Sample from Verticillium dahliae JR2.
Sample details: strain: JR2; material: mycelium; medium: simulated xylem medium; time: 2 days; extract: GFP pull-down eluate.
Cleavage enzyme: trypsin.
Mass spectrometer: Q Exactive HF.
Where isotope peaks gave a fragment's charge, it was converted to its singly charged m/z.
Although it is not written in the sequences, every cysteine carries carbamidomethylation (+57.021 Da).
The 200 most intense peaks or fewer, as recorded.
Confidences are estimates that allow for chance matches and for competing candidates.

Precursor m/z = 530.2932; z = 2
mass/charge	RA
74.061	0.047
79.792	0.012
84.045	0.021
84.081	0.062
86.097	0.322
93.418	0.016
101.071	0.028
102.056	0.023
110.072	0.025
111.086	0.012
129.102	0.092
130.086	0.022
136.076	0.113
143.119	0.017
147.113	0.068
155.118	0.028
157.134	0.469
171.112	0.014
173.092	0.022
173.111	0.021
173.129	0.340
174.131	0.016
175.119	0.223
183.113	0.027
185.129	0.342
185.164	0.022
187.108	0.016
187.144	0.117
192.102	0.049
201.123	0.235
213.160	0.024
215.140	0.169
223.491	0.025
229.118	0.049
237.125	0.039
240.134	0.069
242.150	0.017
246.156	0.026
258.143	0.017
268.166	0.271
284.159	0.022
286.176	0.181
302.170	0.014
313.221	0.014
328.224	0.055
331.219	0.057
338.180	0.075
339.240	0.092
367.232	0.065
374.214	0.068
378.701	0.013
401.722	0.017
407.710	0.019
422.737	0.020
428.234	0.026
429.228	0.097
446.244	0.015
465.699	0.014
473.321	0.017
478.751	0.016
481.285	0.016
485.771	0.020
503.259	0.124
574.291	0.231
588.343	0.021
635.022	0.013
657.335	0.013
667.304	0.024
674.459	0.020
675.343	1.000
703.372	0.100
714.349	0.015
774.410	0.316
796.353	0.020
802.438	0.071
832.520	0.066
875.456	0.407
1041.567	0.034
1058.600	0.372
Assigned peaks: 175.119 -> y1, 246.156 -> y2, 374.214 -> y3, 503.259 -> y4, 574.291 -> y5, 675.343 -> y6, 774.410 -> y7, 875.456 -> y8, 185.129 -> b2, 286.176 -> b3, 657.335 -> y6-18, 378.701 -> y7-18^2, 429.228 -> y8-18^2, 485.771 -> y9-18^2, 268.166 -> b3-18, 367.232 -> b4-18, 157.134 -> a2, 173.092 -> internal-TA, 173.129 -> internal-TV-28, 183.113 -> internal-TV-18, 187.144 -> internal-LT-28, 201.123 -> internal-TV, 215.140 -> internal-LT, 284.159 -> internal-TVT-18, 302.170 -> internal-TVT, 74.061 -> immonium T, 84.045 -> immonium E-18, 86.097 -> immonium L/I, 101.071 -> immonium Q, 102.056 -> immonium E, 174.131 -> internal-TV-28 13C
Suggested sequence: ALTVTAEQAR (prob. 99%)
PTMs: none | Elemental formula: C44H78N14O16 | Share of listed intensity explained: 72% | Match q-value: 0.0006 | Protein match: D-xylose 1-dehydrogenase (NADP(+), D-xylono-1,5-lactone-forming) (BJF96_g908, A0AA44WTV8) | Protein's organism: Verticillium dahliae | Observed mass: 1058.572 Da